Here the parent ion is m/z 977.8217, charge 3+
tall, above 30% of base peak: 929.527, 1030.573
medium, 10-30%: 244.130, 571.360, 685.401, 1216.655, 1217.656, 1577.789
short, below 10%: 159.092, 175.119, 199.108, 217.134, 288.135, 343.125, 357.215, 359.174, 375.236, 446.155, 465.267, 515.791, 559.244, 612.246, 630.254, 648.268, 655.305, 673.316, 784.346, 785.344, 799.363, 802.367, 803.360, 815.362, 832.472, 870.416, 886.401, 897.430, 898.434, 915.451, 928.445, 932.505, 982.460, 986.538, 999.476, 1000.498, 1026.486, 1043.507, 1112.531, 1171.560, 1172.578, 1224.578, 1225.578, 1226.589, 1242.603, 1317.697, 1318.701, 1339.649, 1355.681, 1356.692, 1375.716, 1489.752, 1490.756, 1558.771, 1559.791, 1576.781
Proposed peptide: SGVISDNELQQALSN(+0.98)GTWTPFNPVTVR, 0.85
Modified residues: deamidation on N15
Formula: C128H199N35O44
Precursor mass error: +0.8 ppm
Share of listed intensity explained: 82%
Backbone bonds with an ion: 19 of 26
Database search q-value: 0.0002
Ion assignments: 159.092 imm. W; 175.119 y1; 199.108 int(TP); 244.130 b3; 288.135 int(TW); 357.215 b4; 359.174 int(PFN); 375.236 y3; 446.155 int(SDNE); 465.267 y8²⁺; 515.791 y9²⁺; 571.360 y5; 655.305 b7-H2O; 673.316 b7; 685.401 y6; 784.346 b8-H2O; 802.367 b8; 832.472 y7; 897.430 b9-H2O; 915.451 b9; 929.527 y8; 1000.498 y18-NH3²⁺; 1026.486 b10-NH3; 1030.573 y9; 1043.507 b10; 1171.560 b11; 1216.655 y10; 1217.656 y10 iso1; 1225.578 b12-NH3; 1226.589 b12-NH3 iso1; 1242.603 b12; 1317.697 y11; 1318.701 y11 iso1; 1355.681 b13; 1489.752 y13; 1490.756 y13 iso1; 1558.771 y14-H2O; 1576.781 y14; 1577.789 y14 iso1

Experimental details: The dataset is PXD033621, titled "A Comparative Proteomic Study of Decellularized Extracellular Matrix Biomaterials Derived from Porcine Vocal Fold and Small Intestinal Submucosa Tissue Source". organism=Sus scrofa. Conditions of this sample: material: vocal fold; treatment: decellularized. Proteins were subjected to digestion with trypsin. Instrument = Orbitrap Fusion.